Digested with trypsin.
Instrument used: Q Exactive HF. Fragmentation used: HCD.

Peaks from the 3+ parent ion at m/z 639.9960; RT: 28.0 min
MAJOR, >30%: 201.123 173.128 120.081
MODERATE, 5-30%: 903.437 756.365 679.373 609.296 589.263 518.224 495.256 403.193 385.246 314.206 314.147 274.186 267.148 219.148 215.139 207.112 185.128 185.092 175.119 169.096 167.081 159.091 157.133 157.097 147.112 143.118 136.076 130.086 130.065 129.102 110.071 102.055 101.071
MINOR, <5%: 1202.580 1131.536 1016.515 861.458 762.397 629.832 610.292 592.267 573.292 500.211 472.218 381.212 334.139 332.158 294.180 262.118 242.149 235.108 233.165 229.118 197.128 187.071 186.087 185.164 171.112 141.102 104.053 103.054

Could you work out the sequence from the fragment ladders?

Precursor neutral mass is 1916.966 Da (m/z 639.9960, charge state 3+).

y ladder as read from the C-terminus, with water plus a proton (19.018) as the base:
y1 147.112: +128.094 = K
y2 294.180: +147.068 = F
y3 381.212: +87.032 = S
y4 495.256: +114.044 = N
y5 609.296: +114.040 = N
y6 756.365: +147.069 = F
y7 903.437: +147.072 = F
y8 1016.515: +113.078 = L/I
y9 1131.536: +115.021 = D
y10 1202.580: +71.044 = A
How far from the last y ion to MH+? 715.39 = an open gap

b-ion ladder, read starting at the N-terminus, from a single proton (1.007):
b2 201.123: +200.116 = a gap that could be L/I + S, or T + V
b3 314.206: +113.083 = L/I
b4 385.246: +71.040 = A

Given the precursor mass, the b ion at 385.246 and the y ion at 1202.580 break bonds that are 331.15 apart: an open gap

What the steps support is [200.116]LA[331.15]ADLFFNNSFK; they leave the rest open. Any L could be I.

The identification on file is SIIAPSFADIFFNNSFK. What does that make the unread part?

The gap of 200.116 is SI, calculated 200.116.
The gap of 331.15 is PSF, calculated 331.153.
The whole peptide comes to 1916.967 Da, against 1916.966 measured.

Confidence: secure, 99%
Peak labels: imm F at 120.081 | a_2 at 173.128 | b_2 at 201.123 | int. PSFAD at 518.224 | y_7 at 903.437 | y_6 at 756.365 | y_1-H2O at 129.102 | y_1 at 147.112 | int. PS at 185.092 | b_3 at 314.206 | y_5 at 609.296 | int. IA at 185.128 | y_1-NH3 at 130.086 | y_4 at 495.256 | int. IA-CO at 157.133 | int. PSF-H2O at 314.147 | int. PS-CO at 157.097 | int. PS-H2O at 167.081 | int. APSF at 403.193 | int. AP at 169.096 | b_4 at 385.246 | int. SF-CO at 207.112 | y_2 at 294.180 | y_3 at 381.212 | y_15^3+ at 573.292 | int. AP-CO at 141.102 | y_9 at 1131.536 | int. FN at 262.118 | int. FAD at 334.139 | int. SF at 235.108 | int. PSF at 332.158 | y_10 at 1202.580 | int. DI at 229.118 | y_5-NH3 at 592.267 | y_8 at 1016.515 | int. AD at 187.071